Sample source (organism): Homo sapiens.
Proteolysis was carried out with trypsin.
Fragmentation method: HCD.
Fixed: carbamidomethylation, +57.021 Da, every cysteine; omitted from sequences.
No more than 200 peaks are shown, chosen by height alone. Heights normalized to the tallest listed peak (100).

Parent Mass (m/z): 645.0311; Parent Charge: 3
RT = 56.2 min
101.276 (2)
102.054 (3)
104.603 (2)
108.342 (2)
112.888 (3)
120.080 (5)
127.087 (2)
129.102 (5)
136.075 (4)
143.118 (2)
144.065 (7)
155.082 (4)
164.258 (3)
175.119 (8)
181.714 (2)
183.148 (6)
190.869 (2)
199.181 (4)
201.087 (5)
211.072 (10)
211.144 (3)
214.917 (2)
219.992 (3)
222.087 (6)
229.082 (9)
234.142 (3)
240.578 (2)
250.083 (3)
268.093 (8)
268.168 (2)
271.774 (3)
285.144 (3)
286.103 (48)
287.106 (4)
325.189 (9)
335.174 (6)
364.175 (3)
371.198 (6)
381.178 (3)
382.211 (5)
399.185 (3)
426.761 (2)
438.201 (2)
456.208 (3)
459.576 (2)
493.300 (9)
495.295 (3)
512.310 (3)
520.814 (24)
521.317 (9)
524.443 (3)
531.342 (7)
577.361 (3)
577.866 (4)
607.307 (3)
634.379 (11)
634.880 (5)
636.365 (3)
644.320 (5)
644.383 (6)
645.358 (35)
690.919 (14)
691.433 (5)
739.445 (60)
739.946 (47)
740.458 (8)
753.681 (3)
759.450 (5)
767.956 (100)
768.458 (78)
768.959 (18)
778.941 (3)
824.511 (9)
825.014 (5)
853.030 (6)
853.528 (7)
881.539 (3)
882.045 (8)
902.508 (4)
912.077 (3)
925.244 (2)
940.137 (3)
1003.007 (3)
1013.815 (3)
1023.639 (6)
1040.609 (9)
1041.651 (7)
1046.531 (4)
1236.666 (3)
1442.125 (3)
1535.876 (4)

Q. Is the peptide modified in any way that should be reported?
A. Yes, this peptide has acetylation on the N-terminus.

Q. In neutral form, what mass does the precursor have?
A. The neutral mass is 1932.071 Da, from (m/z − 1.00728) × 3.

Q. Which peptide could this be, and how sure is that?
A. [Acetyl]-EGGLGPLNIPLLADVTRR
Chance of being right: 0.99

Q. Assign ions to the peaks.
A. 102.05: imm. E; 127.09: int. GP-CO; 144.07: a1; 155.08: int. GP; 175.12: y1; 183.15: int. PL-CO; 201.09: a2; 211.07: b2-H2O; 211.14: int. PL; 229.08: b2; 268.09: b3-H2O; 286.10: b3; 287.11: b3+i; 325.19: int. PLN; 381.18: b4-H2O; 382.21: int. GPLN; 399.19: b4; 438.20: b5-H2O; 456.21: b5; 520.81: y9(2+); 521.32: y9(2+)+i; 531.34: y4; 577.36: y10(2+); 634.38: y11(2+); 634.88: y11(2+)+i; 690.92: y12(2+); 739.45: y13(2+); 739.95: y13(2+)+i; 759.45: y14-NH3(2+); 767.96: y14(2+); 768.46: y14(2+)+i; 768.96: y14(2+)+2i; 1040.61: y9

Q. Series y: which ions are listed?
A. y1, y4, y9, y10, y11, y12, y13 and y14.

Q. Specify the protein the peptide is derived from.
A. Peroxiredoxin-2 (PRDX2, P32119), residues 93 to 110.